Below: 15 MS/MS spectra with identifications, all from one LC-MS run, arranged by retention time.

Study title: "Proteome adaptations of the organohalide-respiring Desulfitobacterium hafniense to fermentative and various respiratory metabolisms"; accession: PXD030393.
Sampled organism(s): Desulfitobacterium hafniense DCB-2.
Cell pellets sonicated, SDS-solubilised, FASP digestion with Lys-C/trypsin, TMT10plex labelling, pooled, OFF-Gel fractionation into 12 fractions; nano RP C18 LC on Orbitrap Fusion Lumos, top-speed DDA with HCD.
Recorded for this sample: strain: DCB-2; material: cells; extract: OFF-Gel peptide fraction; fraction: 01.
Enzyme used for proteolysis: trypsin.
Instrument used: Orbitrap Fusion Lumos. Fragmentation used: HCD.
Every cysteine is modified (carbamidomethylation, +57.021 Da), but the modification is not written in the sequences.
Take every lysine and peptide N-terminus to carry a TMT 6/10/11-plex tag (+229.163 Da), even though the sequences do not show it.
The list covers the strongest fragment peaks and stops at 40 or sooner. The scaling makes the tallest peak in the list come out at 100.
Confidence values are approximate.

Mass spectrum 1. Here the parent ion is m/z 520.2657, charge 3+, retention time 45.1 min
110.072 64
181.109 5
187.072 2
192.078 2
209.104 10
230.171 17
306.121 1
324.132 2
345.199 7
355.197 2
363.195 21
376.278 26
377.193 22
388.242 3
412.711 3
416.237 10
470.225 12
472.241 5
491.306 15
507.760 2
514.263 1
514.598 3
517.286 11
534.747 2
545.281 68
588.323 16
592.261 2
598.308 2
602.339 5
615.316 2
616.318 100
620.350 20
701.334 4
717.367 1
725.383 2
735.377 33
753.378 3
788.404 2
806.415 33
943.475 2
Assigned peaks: y1 376.278; y2 491.306; y3 620.350; y4 735.377; y5 806.415; y6 943.475; y6²⁺ 472.241; y7²⁺ 507.760; b1 345.199; b2 416.237; b3 545.281; b4 616.318; b5 753.378; b5²⁺ 377.193; b6²⁺ 412.711; b7²⁺ 470.225; b8²⁺ 534.747; b9²⁺ 592.261; y3-H2O 602.339; y4-H2O 717.367; y5-H2O 788.404; b4-H2O 598.308; a2 388.242; a3 517.286; a4 588.323; a5 725.383; parent-H2O³⁺ 514.263; internal-AH-CO 181.109; internal-AD 187.072; internal-AH 209.104; internal-HAD 324.132; H immonium 110.072; whole tag 230.171
Proposed peptide: DAEAHADEDK [confident]
Modified residues: only the fixed ones
Molecular formula: C59[13C]8H105N15[15N]2O25
Error: +4.9 ppm
Matched intensity: 94%
Backbone bonds with an ion: 9 of 9
Source protein: Chaperone protein DnaK (dnaK, B8FUN4)
Observed mass: 1557.775 Da

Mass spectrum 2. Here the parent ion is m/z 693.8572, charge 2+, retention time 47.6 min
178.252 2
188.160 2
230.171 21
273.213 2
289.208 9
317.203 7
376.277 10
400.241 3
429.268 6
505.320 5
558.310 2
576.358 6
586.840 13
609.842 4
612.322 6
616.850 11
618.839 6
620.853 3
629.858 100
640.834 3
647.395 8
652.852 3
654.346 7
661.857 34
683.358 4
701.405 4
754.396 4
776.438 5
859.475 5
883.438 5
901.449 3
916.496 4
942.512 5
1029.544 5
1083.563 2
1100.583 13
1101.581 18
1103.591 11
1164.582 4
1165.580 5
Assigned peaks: y1 376.277; y2 505.320; y3 576.358; y4 647.395; y5 776.438; b1 317.203; y6-CH4SO 859.475; b2-CH4SO 400.241; a1 289.208; parent-CH4SO²⁺ 661.857; whole tag 230.171
Proposed peptide: SM(+15.99)M(+15.99)EAAEK [fairly confident]
Modified residues: oxidation on M2 and oxidation on M3
Molecular formula: C51[13C]8H101N11[15N]2O20S2
Error: +4.5 ppm
Matched intensity: 30%
Backbone bonds with an ion: 6 of 7
Source protein: Ribonucleoside-diphosphate reductase (Dhaf_0267, B8G0R6)
Observed mass: 1385.700 Da

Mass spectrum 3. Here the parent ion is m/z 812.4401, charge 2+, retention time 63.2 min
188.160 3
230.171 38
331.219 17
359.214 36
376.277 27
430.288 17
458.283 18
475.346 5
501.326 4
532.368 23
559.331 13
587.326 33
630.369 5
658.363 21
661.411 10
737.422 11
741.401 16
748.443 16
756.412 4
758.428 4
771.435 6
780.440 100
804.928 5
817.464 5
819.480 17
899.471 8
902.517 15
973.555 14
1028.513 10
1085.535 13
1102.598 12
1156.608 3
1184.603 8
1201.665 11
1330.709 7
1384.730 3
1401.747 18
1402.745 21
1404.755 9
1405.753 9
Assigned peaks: y1 376.277; y2 475.346; y3 532.368; y4 661.411; y5 748.443; y6 819.480; b1 359.214; b2 458.283; b3 587.326; b4 658.363; y7-CH4SO 902.517; y8-CH4SO 973.555; y9-CH4SO 1102.598; y10-CH4SO 1201.665; b5-CH4SO 741.401; b7-CH4SO 899.471; b8-CH4SO 1028.513; b9-CH4SO 1085.535; b10-CH4SO 1184.603; a1 331.219; a2 430.288; a3 559.331; a4 630.369; parent-CH4SO²⁺ 780.440; whole tag 230.171
Proposed peptide: EVEAM(+15.99)ASEGVK [confident]
Modified residues: oxidation on M5
Molecular formula: C63[13C]8H120N14[15N]2O24S
Error: +4.0 ppm
Matched intensity: 82%
Backbone bonds with an ion: 10 of 10
Source protein: Ribosomal protein uS12 methylthiotransferase RimO (rimO, Q24W37)
Observed mass: 1622.866 Da

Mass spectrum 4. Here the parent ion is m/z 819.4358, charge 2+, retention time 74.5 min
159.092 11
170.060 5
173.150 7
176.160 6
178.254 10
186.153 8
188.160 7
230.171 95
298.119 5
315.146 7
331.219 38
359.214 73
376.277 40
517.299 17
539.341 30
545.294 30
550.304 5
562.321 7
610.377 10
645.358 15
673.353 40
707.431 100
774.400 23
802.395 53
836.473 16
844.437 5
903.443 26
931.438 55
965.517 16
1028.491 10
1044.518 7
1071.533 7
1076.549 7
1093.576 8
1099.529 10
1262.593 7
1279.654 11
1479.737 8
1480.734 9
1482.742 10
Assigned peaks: y1 376.277; y2 539.341; y3 610.377; y4 707.431; y5 836.473; y6 965.517; y7 1093.576; y8 1279.654; b1 359.214; b2 545.294; b3 673.353; b4 802.395; b5 931.438; b6 1028.491; b7 1099.529; b8 1262.593; y7-NH3 1076.549; a1 331.219; a2 517.299; a3 645.358; a4 774.400; a5 903.443; a7 1071.533; internal-WQ 315.146; W immonium 159.092; whole tag 230.171
Proposed peptide: EWQEEPAYK [confident]
Modified residues: only the fixed ones
Molecular formula: C70[13C]8H114N14[15N]2O22
Error: +4.1 ppm
Matched intensity: 88%
Backbone bonds with an ion: 8 of 8
Source protein: Hydantoinase/oxoprolinase (Dhaf_2734, B8FWE8)
Observed mass: 1636.857 Da

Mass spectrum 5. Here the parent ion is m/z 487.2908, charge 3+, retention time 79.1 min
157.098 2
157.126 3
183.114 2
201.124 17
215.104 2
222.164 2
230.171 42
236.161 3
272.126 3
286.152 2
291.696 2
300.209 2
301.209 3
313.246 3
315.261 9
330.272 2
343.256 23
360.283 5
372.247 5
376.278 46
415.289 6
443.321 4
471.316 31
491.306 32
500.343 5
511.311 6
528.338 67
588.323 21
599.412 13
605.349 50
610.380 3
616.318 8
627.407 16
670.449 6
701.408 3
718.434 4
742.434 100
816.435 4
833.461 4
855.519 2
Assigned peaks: y1 376.278; y2 491.306; y3 605.349; y4 718.434; y5 833.461; b1 343.256; b2 471.316; b3 528.338; b4 627.407; b5 742.434; b6 855.519; y3-NH3 588.323; y4-NH3 701.408; y5-NH3 816.435; b3-NH3 511.311; b4-NH3 610.380; a1 315.261; a2 443.321; a3 500.343; a4 599.412; internal-GV 157.098; internal-VD 215.104; internal-GVD 272.126; whole tag 230.171
Proposed peptide: LQGVDINDK [confident]
Modified residues: only the fixed ones
Molecular formula: C58[13C]8H112N14[15N]2O20
Error: +4.0 ppm
Matched intensity: 87%
Backbone bonds with an ion: 8 of 8
Source protein: DNA-directed RNA polymerase subunit beta' (rpoC, Q250N9)
Observed mass: 1458.851 Da

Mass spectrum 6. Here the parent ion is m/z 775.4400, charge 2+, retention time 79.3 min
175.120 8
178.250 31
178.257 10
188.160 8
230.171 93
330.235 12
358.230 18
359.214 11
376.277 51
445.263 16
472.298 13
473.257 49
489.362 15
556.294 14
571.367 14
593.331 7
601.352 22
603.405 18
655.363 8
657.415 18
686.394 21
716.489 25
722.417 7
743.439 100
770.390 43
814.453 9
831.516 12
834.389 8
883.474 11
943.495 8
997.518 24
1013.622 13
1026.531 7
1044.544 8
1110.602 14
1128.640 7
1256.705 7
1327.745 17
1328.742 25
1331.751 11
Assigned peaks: y1 376.277; y2 489.362; y3 603.405; y4 716.489; y5 831.516; b1 358.230; b2 473.257; b5 834.389; y7-CH4SO 1013.622; b3-CH4SO 556.294; b4-CH4SO 655.363; b5-CH4SO 770.390; b6-CH4SO 883.474; b7-CH4SO 997.518; b8-CH4SO 1110.602; a1 330.235; a2 445.263; parent-CH4SO²⁺ 743.439; whole tag 230.171
Proposed peptide: QDM(+15.99)VDLNIK [confident]
Modified residues: oxidation on M3
Molecular formula: C61[13C]8H118N14[15N]2O21S
Error: +4.3 ppm
Matched intensity: 67%
Backbone bonds with an ion: 7 of 8
Source protein: Vitamin B12 dependent methionine synthase activation region (Dhaf_3878, B8FSA6)
Observed mass: 1548.865 Da
Another precursor seems to contribute: ELVDQETVSSPVGCGCK [z=3] - b2 472.298; b3 571.367; y3 593.331; b4 686.394; b5 814.453; b6 943.495; b7 1044.544

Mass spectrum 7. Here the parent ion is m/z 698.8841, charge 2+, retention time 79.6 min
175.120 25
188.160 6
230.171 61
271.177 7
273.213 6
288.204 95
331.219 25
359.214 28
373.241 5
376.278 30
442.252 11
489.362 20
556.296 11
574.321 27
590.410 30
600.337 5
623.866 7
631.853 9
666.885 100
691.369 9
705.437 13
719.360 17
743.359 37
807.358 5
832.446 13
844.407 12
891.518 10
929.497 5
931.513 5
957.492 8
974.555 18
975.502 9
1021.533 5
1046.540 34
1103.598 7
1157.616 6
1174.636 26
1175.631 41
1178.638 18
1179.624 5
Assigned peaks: y1 376.278; y2 489.362; y3 590.410; y4 705.437; y5 891.518; b1 359.214; b4 807.358; y6-CH4SO 974.555; y6-NH3 1021.533; b2-CH4SO 442.252; b4-CH4SO 743.359; b5-CH4SO 844.407; b6-CH4SO 957.492; a1 331.219; parent-CH4SO²⁺ 666.885; whole tag 230.171
Proposed peptide: EM(+15.99)WDTLK [confident]
Modified residues: oxidation on M2
Molecular formula: C57[13C]8H103N11[15N]2O18S
Error: +4.5 ppm
Matched intensity: 51%
Backbone bonds with an ion: 6 of 6
Source protein: Binding-protein-dependent transport systems inner membrane component (Dhaf_0455, B8G1Z9)
Observed mass: 1395.754 Da

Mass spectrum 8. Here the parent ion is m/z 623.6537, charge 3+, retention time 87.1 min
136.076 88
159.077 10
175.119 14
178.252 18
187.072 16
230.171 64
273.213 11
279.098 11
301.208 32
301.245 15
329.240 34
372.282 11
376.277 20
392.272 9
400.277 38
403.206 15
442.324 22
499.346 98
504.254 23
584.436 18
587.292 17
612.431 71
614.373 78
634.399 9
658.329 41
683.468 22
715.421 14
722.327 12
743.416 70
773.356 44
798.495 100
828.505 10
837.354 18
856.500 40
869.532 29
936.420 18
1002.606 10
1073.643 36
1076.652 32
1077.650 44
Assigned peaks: y1 175.119; y3 403.206; y4 504.254; y6 722.327; y7 837.354; b1 329.240; b2 442.324; b3 499.346; b4 612.431; b5 683.468; b6 798.495; b7 869.532; y5-CH4SO 587.292; y6-CH4SO 658.329; y7-CH4SO 773.356; y8-CH4SO 936.420; a1 301.245; a4 584.436; internal-AD-CO 159.077; internal-AD 187.072; internal-YD 279.098; Y immonium 136.076; whole tag 230.171
Proposed peptide: VIGLADAYDAM(+15.99)TNNR [confident]
Modified residues: oxidation on M11
Molecular formula: C76[13C]4H130N21[15N]O27S
Error: +4.9 ppm
Matched intensity: 62%
Backbone bonds with an ion: 12 of 14
Source protein: Metal dependent phosphohydrolase (Dhaf_2111, B8FS09)
Observed mass: 1867.939 Da

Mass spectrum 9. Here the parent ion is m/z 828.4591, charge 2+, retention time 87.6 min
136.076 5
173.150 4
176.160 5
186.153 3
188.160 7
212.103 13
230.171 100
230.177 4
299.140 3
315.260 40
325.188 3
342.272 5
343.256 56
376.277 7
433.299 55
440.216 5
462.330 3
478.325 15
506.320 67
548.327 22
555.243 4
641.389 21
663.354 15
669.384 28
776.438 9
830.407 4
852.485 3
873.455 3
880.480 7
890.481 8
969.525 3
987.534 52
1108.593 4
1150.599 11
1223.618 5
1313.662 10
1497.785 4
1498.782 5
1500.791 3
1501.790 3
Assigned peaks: y1 376.277; y2 433.299; y3 548.327; y4 663.354; y5 776.438; y6 890.481; y7 987.534; y8 1150.599; y9 1313.662; b1 343.256; b2 506.320; b3 669.384; b5 880.480; b7 1108.593; b8 1223.618; y6-NH3 873.455; y7-H2O 969.525; a1 315.260; a2 478.325; a3 641.389; a5 852.485; internal-PN 212.103; internal-PNI 325.188; internal-PNID 440.216; internal-PNIDD 555.243; Y immonium 136.076; whole tag 230.171
Proposed peptide: IYYPNIDDGK [confident]
Modified residues: only the fixed ones
Molecular formula: C71[13C]8H120N14[15N]2O22
Error: +3.9 ppm
Matched intensity: 91%
Backbone bonds with an ion: 9 of 9
Source protein: GerMN domain-containing protein (Dhaf_0896, B8FY72)
Observed mass: 1654.904 Da

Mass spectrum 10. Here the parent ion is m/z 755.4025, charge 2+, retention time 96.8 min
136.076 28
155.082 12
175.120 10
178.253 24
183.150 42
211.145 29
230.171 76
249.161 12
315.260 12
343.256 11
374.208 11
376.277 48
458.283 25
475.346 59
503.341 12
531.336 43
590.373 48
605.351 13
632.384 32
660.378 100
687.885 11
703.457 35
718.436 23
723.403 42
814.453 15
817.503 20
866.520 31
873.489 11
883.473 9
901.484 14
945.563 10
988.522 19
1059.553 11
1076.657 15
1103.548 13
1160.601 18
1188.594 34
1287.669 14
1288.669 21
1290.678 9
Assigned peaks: y1 175.120; b1 343.256; b2 458.283; b3 605.351; b4 718.436; b5 817.503; b6 945.563; y8-CH4SO 988.522; y9-CH4SO 1103.548; a1 315.260; parent-CH4SO²⁺ 723.403; whole tag 230.171
Proposed peptide: LDFLVQEM(+15.99)NR [fairly confident]
Modified residues: oxidation on M8
Molecular formula: C63[13C]4H109N16[15N]O20S
Error: +2.9 ppm
Matched intensity: 27%
Backbone bonds with an ion: 7 of 9
Source protein: YicC family protein (Dhaf_3896, B8FSC4)
Observed mass: 1508.790 Da

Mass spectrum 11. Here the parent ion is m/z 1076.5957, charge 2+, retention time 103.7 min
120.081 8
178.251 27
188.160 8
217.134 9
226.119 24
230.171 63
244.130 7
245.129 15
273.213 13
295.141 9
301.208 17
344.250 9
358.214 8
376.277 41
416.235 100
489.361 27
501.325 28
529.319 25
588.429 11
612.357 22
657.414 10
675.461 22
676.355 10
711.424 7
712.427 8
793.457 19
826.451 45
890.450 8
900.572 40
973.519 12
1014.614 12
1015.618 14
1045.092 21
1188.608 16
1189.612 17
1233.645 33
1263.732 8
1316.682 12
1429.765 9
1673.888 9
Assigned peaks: y1 376.277; y2 489.361; y3 588.429; y4 675.461; y6 900.572; y7 1014.614; b1 301.208; b2 416.235; b3 529.319; b4 676.355; b6 890.450; b4-CH4SO 612.357; b5-CH4SO 711.424; b6-CH4SO 826.451; b7-CH4SO 973.519; b9-CH4SO 1188.608; a1 273.213; a3 501.325; internal-PQ 226.119; F immonium 120.081; whole tag 230.171; y7 isotope 1015.618; b9-CH4SO isotope 1189.612
Proposed peptide: ADIM(+15.99)VDFTNPQSVLK [confident]
Modified residues: oxidation on M4
Molecular formula: C90[13C]8H160N20[15N]2O29S
Error: +5.4 ppm
Matched intensity: 72%
Backbone bonds with an ion: 11 of 14
Source protein: 4-hydroxy-tetrahydrodipicolinate reductase (dapB, B8FQZ3)
Observed mass: 2151.177 Da

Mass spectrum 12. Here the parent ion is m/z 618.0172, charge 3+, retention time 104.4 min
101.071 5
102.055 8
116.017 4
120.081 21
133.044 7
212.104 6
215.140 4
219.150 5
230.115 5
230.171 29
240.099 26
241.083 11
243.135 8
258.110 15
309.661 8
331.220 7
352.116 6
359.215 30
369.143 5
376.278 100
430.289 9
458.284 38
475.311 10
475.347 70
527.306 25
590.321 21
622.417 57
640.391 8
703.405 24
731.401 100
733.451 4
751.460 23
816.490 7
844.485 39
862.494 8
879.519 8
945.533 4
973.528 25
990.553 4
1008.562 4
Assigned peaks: y1 376.278; y2 475.347; y3 622.417; y4 751.460; y5 879.519; y6 1008.562; b1 359.215; b2 458.284; b4 731.401; b5 844.485; b6 973.528; y4-H2O 733.451; y5-NH3 862.494; y6-H2O 990.553; a1 331.220; a2 430.289; a3 590.321; a4 703.405; a5 816.490; a6 945.533; internal-LE-CO 215.140; internal-EQ-CO 230.115; internal-EQ-H2O 240.099; internal-LE 243.135; internal-EQ 258.110; Q immonium 101.071; E immonium 102.055; F immonium 120.081; C(cam) immonium 133.044; whole tag 230.171
Proposed peptide: EVCLLEQEFVK [confident]
Modified residues: only the fixed ones
Molecular formula: C78[13C]8H140N16[15N]2O24S
Error: +4.3 ppm
Matched intensity: 89%
Backbone bonds with an ion: 9 of 10
Source protein: Elongation factor Ts (tsf, B8FRG4)
Observed mass: 1851.030 Da

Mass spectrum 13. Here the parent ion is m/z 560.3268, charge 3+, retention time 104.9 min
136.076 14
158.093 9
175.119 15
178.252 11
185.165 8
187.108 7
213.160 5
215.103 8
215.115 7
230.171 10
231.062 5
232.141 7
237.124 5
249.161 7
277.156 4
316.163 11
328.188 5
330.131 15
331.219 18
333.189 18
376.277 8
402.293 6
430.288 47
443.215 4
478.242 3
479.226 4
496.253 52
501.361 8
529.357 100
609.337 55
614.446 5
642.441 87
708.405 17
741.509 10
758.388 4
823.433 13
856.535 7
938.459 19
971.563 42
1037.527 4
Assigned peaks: y1 175.119; y2 232.141; y3 333.189; y4 496.253; y5 609.337; y6 708.405; y7 823.433; y8 938.459; y9 1037.527; b1 331.219; b2 430.288; b3 529.357; b4 642.441; b5 741.509; b6 856.535; b7 971.563; y1-NH3 158.093; y2-NH3 215.115; y3-NH3 316.163; y4-H2O 478.242; y4-NH3 479.226; a2 402.293; a3 501.361; a4 614.446; internal-VL-CO 185.165; internal-VD-CO 187.108; internal-VL 213.160; internal-VD 215.103; internal-DD 231.062; internal-LY-CO 249.161; internal-LY 277.156; internal-LVD 328.188; internal-VDD 330.131; internal-LVDD 443.215; Y immonium 136.076; whole tag 230.171
Proposed peptide: TVVLVDDVLYTGR [confident]
Modified residues: only the fixed ones
Molecular formula: C73[13C]4H128N17[15N]O23
Error: +4.8 ppm
Matched intensity: 96%
Backbone bonds with an ion: 12 of 12
Source protein: Bifunctional protein PyrR (pyrR, B8FT14)
Observed mass: 1677.959 Da

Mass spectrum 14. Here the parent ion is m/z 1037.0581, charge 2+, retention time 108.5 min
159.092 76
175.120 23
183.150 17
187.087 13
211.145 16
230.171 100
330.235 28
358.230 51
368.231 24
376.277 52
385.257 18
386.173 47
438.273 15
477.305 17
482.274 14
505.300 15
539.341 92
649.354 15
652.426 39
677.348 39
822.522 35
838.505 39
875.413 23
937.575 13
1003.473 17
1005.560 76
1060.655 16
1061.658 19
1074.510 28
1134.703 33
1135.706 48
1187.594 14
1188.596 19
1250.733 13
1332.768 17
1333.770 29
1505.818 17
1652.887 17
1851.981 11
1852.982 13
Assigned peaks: y1 175.120; y3 385.257; y7 822.522; y10 1134.703; b1 358.230; b2 505.300; b4 677.348; y3-NH3 368.231; y4-NH3 482.274; y12-CH4SO 1332.768; b6-CH4SO 875.413; b7-CH4SO 1003.473; b8-CH4SO 1074.510; b9-CH4SO 1187.594; a1 330.235; a2 477.305; a4 649.354; internal-PLLN 438.273; whole tag 230.171; b9-CH4SO isotope 1188.596
Proposed peptide: QFGDM(+15.99)DQAIPLLNPLR [fairly confident]
Modified residues: oxidation on M5
Molecular formula: C89[13C]4H150N23[15N]O27S
Error: +4.3 ppm
Matched intensity: 45%
Backbone bonds with an ion: 7 of 15
Source protein: Phenylalanine--tRNA ligase beta subunit (pheT, B8G0L9)
Observed mass: 2072.102 Da

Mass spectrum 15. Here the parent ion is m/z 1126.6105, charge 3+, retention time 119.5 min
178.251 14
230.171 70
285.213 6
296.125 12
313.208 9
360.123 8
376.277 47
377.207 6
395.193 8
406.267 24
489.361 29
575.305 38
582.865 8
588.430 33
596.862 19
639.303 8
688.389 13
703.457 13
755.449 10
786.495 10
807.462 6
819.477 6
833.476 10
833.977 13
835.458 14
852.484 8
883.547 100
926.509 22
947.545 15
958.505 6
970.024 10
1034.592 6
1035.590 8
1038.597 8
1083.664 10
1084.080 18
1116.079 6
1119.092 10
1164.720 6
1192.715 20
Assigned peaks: y1 376.277; y2 489.361; y3 588.430; y4 703.457; y6 947.545; y10²⁺ 688.389; b1 377.207; b3 639.303; b12²⁺ 958.505; b15²⁺ 1116.079; y5-CH4SO 786.495; y6-CH4SO 883.547; y8-CH4SO 1083.664; b3-CH4SO 575.305; b5-CH4SO 835.458; b6-CH4SO 1192.715; internal-PM(+15.99)D 360.123; whole tag 230.171
Proposed peptide: M(+15.99)FDLFKPTFQADSLDSIPM(+15.99)DVLK [fairly confident]
Modified residues: oxidation on M1 and oxidation on M19
Molecular formula: C146[13C]12H248N29[15N]3O44S2
Error: +5.6 ppm
Matched intensity: 65%
Backbone bonds with an ion: 10 of 22
Source protein: HAD superfamily (Subfamily IIIA) phosphatase, TIGR01668 (Dhaf_3538, B8FQ95)
Observed mass: 3376.810 Da